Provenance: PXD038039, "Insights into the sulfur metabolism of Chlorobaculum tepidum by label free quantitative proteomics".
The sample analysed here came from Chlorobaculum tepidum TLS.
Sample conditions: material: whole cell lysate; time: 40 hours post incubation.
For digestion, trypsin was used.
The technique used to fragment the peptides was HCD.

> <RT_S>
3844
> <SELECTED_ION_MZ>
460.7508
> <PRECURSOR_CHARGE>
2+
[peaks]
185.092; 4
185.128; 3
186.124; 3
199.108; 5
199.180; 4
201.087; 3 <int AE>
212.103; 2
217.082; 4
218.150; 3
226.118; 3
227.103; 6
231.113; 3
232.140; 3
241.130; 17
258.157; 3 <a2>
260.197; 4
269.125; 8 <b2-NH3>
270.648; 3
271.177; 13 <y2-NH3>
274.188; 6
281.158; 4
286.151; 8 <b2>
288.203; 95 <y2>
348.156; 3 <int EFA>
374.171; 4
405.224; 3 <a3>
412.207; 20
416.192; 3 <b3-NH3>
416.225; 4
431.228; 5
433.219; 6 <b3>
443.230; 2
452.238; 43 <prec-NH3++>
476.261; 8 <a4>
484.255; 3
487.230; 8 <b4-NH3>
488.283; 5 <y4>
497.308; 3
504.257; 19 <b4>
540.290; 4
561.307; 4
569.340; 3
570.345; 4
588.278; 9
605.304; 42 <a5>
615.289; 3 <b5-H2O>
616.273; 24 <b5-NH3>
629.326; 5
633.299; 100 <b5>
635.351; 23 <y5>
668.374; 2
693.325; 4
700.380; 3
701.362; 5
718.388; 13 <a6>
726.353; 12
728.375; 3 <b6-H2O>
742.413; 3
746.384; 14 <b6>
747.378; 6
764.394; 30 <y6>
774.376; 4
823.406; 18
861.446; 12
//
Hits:
1. REFAELR (confidence 99%)
Formula: C40H65N13O12
Theoretical neutral mass: 919.4876 Da
Error: -0.6 ppm
Matched intensity: 69%
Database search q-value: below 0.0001
Organism: Chlorobaculum tepidum
Neutral mass: 919.487 Da
Order taken from the database: none